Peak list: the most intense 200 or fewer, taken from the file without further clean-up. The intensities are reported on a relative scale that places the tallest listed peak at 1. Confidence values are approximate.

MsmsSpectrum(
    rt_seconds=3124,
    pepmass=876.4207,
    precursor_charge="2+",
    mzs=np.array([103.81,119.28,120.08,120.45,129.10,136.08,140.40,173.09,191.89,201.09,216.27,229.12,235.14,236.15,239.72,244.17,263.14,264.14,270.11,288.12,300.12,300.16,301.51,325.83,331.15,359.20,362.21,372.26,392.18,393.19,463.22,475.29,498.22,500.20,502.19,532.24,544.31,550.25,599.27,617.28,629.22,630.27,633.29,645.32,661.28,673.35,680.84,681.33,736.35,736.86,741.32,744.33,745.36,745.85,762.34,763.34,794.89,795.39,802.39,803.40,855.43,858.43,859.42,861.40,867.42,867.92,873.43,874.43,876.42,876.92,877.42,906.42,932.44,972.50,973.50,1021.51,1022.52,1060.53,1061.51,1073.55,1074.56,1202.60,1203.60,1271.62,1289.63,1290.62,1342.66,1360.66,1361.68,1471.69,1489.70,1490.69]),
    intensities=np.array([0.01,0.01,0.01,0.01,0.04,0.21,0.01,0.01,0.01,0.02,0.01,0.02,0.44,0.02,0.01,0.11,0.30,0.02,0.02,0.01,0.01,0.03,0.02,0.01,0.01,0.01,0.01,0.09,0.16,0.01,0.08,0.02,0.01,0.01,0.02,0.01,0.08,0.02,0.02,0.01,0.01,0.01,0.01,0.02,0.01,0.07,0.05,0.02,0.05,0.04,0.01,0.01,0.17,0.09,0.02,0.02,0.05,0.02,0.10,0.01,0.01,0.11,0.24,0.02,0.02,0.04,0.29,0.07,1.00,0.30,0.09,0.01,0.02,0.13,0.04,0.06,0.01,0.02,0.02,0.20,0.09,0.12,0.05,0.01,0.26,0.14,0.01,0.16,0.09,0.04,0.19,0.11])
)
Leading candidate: YVEASETVAEEGDKPK
Conf.: 99%
Mods: none
Molecular formula: C75H118N18O30
Calculated monoisotopic mass: 1750.8261 Da
Bond coverage: 13 of 15
From protein: Peptidyl-prolyl cis-trans isomerase D (PPID, E1BXG9)
Protein positions: 252-267
Taxon: Gallus gallus
Observed mass: 1750.827 Da
Stretches of unproven order: G12-D13, P15-K16
Fragment assignments: y1-H2O (129.10); imm(Y) (136.08); internal-EA-CO (173.09); internal-EA (201.09); internal-VE (229.12); a2 (235.14); a2+i (236.15); y2 (244.17); b2 (263.14); b2+i (264.14); internal-EAS-H2O (270.11); internal-EAS (288.12); internal-VEA (300.16); y3 (372.26); b3 (392.18); b3+i (393.19); b4 (463.22); b5-H2O (532.24); y5 (544.31); b5 (550.25); y12^2 (645.32); b6-H2O (661.28); y6 (673.35); y13^2 (680.84); y13^2+i (681.33); y14-H2O^2 (736.35); y14-H2O^2+i (736.86); y14^2 (745.36); y14^2+i (745.85); b7-H2O (762.34); b7-H2O+i (763.34); y15^2 (794.89); y15^2+i (795.39); y7 (802.39); y7+i (803.40); y8-H2O (855.43); b8-H2O (861.40); prec-H2O^2 (867.42); prec-NH3^2 (867.92); y8 (873.43); y8+i (874.43); prec^2 (876.42); prec^2+i (876.92); prec^2+2i (877.42); b9-H2O (932.44); y9 (972.50); y9+i (973.50); y10 (1073.55); y10+i (1074.56); y11 (1202.60); y11+i (1203.60); y12-H2O (1271.62); y12 (1289.63); y13-H2O (1342.66); y13 (1360.66); y13+i (1361.68); y14-H2O (1471.69); y14 (1489.70); y14+i (1490.69)

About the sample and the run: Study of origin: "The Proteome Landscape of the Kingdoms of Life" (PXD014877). Proteins were subjected to digestion with trypsin. The instrument was Q Exactive, and the fragmentation method was HCD.